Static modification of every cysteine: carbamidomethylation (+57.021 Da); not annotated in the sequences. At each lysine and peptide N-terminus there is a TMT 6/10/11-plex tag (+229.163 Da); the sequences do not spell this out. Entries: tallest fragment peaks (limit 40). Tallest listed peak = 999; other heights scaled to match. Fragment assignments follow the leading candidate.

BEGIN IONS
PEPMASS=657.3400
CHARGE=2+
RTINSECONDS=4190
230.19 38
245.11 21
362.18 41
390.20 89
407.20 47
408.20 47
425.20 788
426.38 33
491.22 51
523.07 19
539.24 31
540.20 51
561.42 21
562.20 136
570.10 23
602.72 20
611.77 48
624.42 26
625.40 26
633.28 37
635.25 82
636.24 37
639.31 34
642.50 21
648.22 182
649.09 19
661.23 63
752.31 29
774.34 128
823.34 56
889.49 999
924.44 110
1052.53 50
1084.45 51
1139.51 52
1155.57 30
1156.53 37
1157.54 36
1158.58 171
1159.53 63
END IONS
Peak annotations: 425.20 = y3 | 540.20 = y4 | 752.31 = y6 | 823.34 = y7 | 924.44 = y8 | 390.20 = b1 | 491.22 = b2 | 562.20 = b3 | 661.23 = b4 | 774.34 = b5 | 889.49 = b6 | 1052.53 = b7 | 1139.51 = b8 | 245.11 = y2-NH3 | 407.20 = y3-H2O | 635.25 = y5-H2O | 362.18 = a1 | 633.28 = a4 | 648.22 = p-H2O^2+ | 426.38 = y3 M+1
Putative peptide: CTAVLDYSR
Match confidence: secure
Modified residues: only the fixed ones
Precursor mass error: +0.5 ppm
Explained intensity: 79%
Bond coverage: 8 of 8
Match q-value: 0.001
Protein: Acetyl-CoA synthetase (PAPYR_1269, A0ABQ8UX06)
Location: 298-306
Protein's organism: Paratrimastix pyriformis
Neutral mass: 1312.665 Da
Order taken from the database: none

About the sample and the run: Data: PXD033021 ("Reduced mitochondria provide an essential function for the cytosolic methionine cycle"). The sample originates from Paratrimastix pyriformis. Conditions of this sample: material: cells; tmt channels: differential centrifugation subcellular fractions (LOPIT). Protein digestion was performed with trypsin. Fragmentation by CID; spectra measured on Orbitrap Fusion. Fragments were measured at unit resolution, so match them within 0.5 m/z.